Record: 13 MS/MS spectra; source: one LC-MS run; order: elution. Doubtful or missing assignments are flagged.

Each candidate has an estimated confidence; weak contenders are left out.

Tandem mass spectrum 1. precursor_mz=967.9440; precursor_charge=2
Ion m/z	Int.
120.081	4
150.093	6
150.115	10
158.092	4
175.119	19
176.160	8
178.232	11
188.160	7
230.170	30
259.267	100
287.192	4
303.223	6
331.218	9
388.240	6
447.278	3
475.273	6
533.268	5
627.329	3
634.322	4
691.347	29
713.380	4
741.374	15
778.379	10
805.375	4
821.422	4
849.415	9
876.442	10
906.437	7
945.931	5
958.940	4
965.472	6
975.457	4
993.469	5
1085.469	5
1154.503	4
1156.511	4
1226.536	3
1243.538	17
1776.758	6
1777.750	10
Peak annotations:
230.170 → whole tag
691.347 → b5
175.119 → y1
1243.538 → y12
778.379 → b6
331.218 → b1
849.415 → b7
906.437 → b8
303.223 → a1
475.273 → b3
388.240 → b2
965.472 → a9
533.268 → y5
1085.469 → y10
993.469 → b9
120.081 → F immonium
821.422 → a7
975.457 → b9-H2O
634.322 → y6
158.092 → y1-NH3
1156.511 → y11
447.278 → a3
Peptide: (tmt)-TGSTDSAGSC(cam)FTGTAER at M+1
Certainty: almost certain
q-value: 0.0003
Protein's organism: Bacillus subtilis

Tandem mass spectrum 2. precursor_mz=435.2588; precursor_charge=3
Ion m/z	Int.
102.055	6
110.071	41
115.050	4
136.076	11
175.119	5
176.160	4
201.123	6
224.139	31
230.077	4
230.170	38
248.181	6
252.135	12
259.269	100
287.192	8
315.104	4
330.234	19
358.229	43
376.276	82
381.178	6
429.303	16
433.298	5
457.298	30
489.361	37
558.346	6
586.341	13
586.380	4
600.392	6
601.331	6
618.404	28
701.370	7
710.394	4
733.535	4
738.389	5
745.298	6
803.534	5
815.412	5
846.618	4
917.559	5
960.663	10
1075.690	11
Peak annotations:
376.276 → y1
358.229 → b2
230.170 → whole tag
489.361 → y2
457.298 → b3
330.234 → a2
429.303 → a3
586.341 → b4
287.192 → b1
701.370 → b5
102.055 → E immonium
558.346 → a4
815.412 → b6
230.077 → internal N(deam)N
586.380 → y3-NH3
Peptide: (tmt)-GAVEN(deam)NLK(tmt)
Certainty: highly likely
Also possible: (tmt)-GAVENN(deam)LK(tmt) [less likely]
Precursor error: -0.3 ppm
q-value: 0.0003
Protein's organism: Bacillus subtilis

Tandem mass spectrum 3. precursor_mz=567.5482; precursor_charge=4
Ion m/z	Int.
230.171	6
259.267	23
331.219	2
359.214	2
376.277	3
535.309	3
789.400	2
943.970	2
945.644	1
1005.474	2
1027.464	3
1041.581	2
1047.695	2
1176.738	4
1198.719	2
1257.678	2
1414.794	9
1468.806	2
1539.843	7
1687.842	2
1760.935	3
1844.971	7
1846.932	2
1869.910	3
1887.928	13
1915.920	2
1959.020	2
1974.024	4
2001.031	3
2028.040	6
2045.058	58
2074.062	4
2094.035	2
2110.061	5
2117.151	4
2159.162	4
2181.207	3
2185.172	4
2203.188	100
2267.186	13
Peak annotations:
2267.186 → p
1414.794 → y8
1844.971 → y12-CH4SO
230.171 → whole tag
376.277 → y1
1198.719 → y6
1047.695 → y5
789.400 → b5-CH4SO
1005.474 → b7-CH4SO
331.219 → a1
359.214 → b1
Peptide: (tmt)-EM(ox)FAETDETVNK(tmt)K(tmt) + a sodium ion in place of a proton (+21.982 Da) (site open)
Certainty: about even

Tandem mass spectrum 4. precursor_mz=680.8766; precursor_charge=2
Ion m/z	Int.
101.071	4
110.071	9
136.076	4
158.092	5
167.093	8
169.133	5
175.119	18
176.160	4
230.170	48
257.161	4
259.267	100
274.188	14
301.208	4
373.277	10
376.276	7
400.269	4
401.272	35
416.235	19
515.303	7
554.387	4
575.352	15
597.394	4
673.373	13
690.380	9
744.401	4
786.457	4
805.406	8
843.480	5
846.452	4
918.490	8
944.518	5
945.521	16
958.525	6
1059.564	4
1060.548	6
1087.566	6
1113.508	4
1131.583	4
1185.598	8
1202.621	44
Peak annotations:
230.170 → whole tag
416.235 → b2
175.119 → y1
945.521 → y9 iso1
274.188 → y2
673.373 → b5
515.303 → b3
843.480 → b7
158.092 → y1-NH3
944.518 → y9
301.208 → b1
786.457 → b6
257.161 → y2-NH3
744.401 → y7
Peptide: (tmt)-ADVTGLGNEVR at M+1
Certainty: almost certain
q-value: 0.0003
Protein's organism: Bacillus subtilis

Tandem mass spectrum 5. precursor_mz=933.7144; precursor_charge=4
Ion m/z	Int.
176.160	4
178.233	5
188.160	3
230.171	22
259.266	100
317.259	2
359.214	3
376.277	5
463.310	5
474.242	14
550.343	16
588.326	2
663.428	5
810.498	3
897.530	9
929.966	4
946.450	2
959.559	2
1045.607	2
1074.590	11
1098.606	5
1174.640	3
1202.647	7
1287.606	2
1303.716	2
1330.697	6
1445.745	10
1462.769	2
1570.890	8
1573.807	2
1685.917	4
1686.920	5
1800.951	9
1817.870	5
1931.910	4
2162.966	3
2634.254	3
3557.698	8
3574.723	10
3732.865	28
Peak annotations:
230.171 → whole tag
550.343 → y3
474.242 → b2
1445.745 → b8
1800.951 → y12
897.530 → y6
1570.890 → y10
1202.647 → b6
1330.697 → b7
463.310 → y2
376.277 → y1
1098.606 → y8
663.428 → y4
1686.920 → y11 iso1
1817.870 → b11
1685.917 → y11
1931.910 → b12
810.498 → y5
359.214 → b1
2634.254 → b16
959.559 → b4
1573.807 → b9
588.326 → internal N(deam)DK(tmt)
Peptide: (tmt)-EDQK(tmt)NEQN(deam)QEDNN(deam)DK(tmt)DSNSFISSK(tmt)
Certainty: more likely than not
Also possible: (tmt)-EDQK(tmt)NEQN(deam)QEDNNDK(tmt)DSNSFISSK(tmt) at M+1 [less likely]; (tmt)-EDQK(tmt)N(deam)EQNQEDNN(deam)DK(tmt)DSNSFISSK(tmt) [less likely]; (tmt)-EDQK(tmt)NEQN(deam)QEDN(deam)NDK(tmt)DSNSFISSK(tmt) [less likely]
Protein's organism: Bacillus subtilis

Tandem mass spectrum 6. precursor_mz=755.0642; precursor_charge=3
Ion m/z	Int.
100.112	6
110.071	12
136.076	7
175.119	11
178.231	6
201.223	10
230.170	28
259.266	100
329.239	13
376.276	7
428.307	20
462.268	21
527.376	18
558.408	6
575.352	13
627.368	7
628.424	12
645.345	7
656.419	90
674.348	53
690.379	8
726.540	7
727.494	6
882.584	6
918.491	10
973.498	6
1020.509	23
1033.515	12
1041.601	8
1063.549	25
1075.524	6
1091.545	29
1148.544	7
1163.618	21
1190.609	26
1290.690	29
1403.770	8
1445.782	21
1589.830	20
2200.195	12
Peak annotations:
674.348 → y6
1091.545 → b8
230.170 → whole tag
1190.609 → b9
1063.549 → a8
1020.509 → b7
462.268 → y4
175.119 → y1
136.076 → Y immonium
645.345 → b10++
973.498 → y9
Peptide: (tmt)-NDRYGANAVVIADPDTVSR at M+1
Certainty: highly likely
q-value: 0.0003
Protein's organism: Bacillus subtilis

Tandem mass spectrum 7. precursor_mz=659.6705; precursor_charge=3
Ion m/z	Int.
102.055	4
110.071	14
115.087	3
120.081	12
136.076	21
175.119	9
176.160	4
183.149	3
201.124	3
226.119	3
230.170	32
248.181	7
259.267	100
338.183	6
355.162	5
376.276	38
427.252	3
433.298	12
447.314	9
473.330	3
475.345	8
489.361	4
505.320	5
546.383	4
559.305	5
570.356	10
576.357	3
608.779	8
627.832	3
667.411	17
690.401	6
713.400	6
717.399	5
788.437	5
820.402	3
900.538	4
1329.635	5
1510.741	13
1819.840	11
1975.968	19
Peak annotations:
230.170 → whole tag
136.076 → Y immonium
120.081 → F immonium
175.119 → y1
338.183 → y2
713.400 → y5
559.305 → b3
Peptide: (tmt)-SNQFNAGDTVYVIYR at M+1
Certainty: less likely
Also possible: (tmt)-SNQFN(deam)AGDTVYVIYR [less likely]

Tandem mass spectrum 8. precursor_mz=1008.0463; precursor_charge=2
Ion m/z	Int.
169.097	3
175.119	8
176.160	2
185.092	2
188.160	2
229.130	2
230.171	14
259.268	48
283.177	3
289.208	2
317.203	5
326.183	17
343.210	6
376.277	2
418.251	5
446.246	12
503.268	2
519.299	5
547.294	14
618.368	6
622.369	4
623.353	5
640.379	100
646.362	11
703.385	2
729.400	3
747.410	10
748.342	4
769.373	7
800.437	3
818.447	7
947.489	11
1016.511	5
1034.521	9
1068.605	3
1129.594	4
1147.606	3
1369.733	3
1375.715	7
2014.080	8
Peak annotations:
640.379 → y6
326.183 → y3-NH3
230.171 → whole tag
547.294 → b3
446.246 → b2
947.489 → b7
646.362 → b4
747.410 → b5
1034.521 → b8
175.119 → y1
1375.715 → b11
818.447 → b6
343.210 → y3
618.368 → a4
1016.511 → b8-H2O
623.353 → y6-NH3
519.299 → a3
418.251 → a2
317.203 → b1
622.369 → y6-H2O
1129.594 → b9-H2O
729.400 → b5-H2O
169.097 → internal PA
1147.606 → b9
1068.605 → y10
800.437 → b6-H2O
1369.733 → y13
229.130 → y2-NH3
289.208 → a1
185.092 → internal PS
Peptide: (tmt)-SETVTAESILDPSLPAR
Certainty: about even
Also possible: (tmt)-SETVTAESLLDPSLPAR [about even]

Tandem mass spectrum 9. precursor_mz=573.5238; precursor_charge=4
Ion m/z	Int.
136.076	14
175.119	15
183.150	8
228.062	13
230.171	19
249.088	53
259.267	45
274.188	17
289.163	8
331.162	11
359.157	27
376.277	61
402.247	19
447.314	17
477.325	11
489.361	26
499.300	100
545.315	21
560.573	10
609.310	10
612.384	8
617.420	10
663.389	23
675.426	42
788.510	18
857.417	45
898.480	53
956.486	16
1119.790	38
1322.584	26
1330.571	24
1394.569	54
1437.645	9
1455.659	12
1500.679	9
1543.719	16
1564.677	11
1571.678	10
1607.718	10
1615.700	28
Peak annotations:
499.300 → y4
1394.569 → b10
1615.700 → b13-CH4SO
1330.571 → b10-CH4SO
545.315 → b3
230.171 → whole tag
402.247 → y3
175.119 → y1
136.076 → Y immonium
1564.677 → b12
1500.679 → b12-CH4SO
612.384 → y5
289.163 → y2
Peptide: (tmt)-LSDM(ox)GYTVEDLGDIPINR and a calcium ion in place of two protons (+37.947 Da), position not fixed by the fragments
Certainty: about even

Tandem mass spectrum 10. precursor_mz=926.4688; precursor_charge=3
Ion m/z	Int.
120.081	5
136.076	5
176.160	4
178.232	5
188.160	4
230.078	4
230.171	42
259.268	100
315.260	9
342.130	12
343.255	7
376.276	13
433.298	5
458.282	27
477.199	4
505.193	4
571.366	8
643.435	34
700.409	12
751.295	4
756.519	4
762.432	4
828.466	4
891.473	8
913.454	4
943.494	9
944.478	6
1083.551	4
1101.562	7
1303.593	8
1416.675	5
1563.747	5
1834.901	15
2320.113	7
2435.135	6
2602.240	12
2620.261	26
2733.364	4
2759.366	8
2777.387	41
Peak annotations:
230.171 → whole tag
2777.387 → p
458.282 → b2
1834.901 → y15
376.276 → y1
700.409 → b4
943.494 → b6
315.260 → a1
1303.593 → y10
571.366 → b3
2320.113 → y19
343.255 → b1
1101.562 → b8
2435.135 → y20
1563.747 → y12
1416.675 → y11
120.081 → F immonium
762.432 → y5
1083.551 → b8-H2O
913.454 → y6
828.466 → b5
Peptide: (tmt)-IDIEQDGTIFISSTDESGNQK(tmt) and a sodium ion in place of a proton (+21.982 Da), position not fixed by the fragments
Certainty: highly likely
Protein's organism: Bacillus subtilis

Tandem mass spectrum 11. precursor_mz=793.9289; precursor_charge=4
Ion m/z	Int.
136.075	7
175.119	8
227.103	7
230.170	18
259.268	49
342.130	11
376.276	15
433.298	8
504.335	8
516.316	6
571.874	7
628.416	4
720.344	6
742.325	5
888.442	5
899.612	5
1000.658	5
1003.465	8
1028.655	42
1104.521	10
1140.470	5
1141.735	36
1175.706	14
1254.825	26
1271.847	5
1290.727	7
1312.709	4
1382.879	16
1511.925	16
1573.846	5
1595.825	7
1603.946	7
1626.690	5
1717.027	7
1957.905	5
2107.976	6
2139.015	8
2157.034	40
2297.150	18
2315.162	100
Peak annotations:
1028.655 → b5
1141.735 → b6
1254.825 → b7
230.170 → whole tag
1382.879 → b8
1511.925 → b9
342.130 → internal PED
1104.521 → y9
175.119 → y1
1003.465 → y8
516.316 → y4
888.442 → y7
1000.658 → a5
899.612 → b4
Peptide: (tmt)-K(tmt)QIAELLQETPEDITDQEDLLDR at M+2
Certainty: almost certain
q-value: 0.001
Protein's organism: Bacillus subtilis

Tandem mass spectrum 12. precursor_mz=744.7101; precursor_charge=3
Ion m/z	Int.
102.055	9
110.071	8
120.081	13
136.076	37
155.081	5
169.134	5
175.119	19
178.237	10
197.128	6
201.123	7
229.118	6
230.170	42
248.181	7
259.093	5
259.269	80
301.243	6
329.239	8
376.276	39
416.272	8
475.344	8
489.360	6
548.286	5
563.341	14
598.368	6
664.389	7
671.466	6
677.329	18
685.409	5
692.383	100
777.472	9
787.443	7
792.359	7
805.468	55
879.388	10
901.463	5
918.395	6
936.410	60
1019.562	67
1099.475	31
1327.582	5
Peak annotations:
692.383 → b4
1019.562 → b7
936.410 → y8
805.468 → b5
230.170 → whole tag
136.076 → Y immonium
1099.475 → y9
175.119 → y1
677.329 → y5
563.341 → b3
120.081 → F immonium
879.388 → y7
102.055 → E immonium
777.472 → a5
329.239 → b1
416.272 → b2
792.359 → y6
664.389 → a4
201.123 → internal DL-CO
229.118 → internal DL
918.395 → y8-H2O
301.243 → a1
259.093 → internal EE
548.286 → y4
1327.582 → y11
Peptide: (tmt)-VSFEIVDLYGSDEEMLR at M+1
Certainty: almost certain
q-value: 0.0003
Protein's organism: Bacillus subtilis

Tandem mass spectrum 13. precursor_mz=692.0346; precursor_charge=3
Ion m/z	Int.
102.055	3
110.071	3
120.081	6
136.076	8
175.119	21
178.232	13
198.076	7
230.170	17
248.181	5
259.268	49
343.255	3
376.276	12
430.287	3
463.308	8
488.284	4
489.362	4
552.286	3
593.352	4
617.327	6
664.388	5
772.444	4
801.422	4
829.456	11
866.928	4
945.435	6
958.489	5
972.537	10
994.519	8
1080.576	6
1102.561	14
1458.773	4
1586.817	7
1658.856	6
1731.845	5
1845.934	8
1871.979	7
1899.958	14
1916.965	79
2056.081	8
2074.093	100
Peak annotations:
2074.093 → p
175.119 → y1
230.170 → whole tag
1102.561 → b8
972.537 → y8
136.076 → Y immonium
1586.817 → b12
617.327 → y5
1731.845 → y15
664.388 → b4
488.284 → y4
593.352 → b3
430.287 → b2
102.055 → E immonium
343.255 → b1
Peptide: (tmt)-LSYATSLDLLEEAIER with a sodium ion in place of a proton (+21.982 Da); the site is not settled
Certainty: highly likely
Protein's organism: Bacillus subtilis

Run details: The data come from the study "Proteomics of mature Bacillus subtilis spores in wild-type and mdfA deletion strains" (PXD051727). Organism of origin: Bacillus subtilis PY79. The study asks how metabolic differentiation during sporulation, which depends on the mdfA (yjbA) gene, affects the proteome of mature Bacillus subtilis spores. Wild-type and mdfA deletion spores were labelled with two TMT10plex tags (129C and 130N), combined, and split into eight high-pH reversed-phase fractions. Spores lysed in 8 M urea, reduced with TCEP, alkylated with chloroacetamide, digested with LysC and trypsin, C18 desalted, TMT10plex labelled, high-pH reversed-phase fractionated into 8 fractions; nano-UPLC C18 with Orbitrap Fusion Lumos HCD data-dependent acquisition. Sample details: strain: PY79; material: mature spores; extract: high pH reversed-phase peptide fraction; fraction: 2. Digested with trypsin.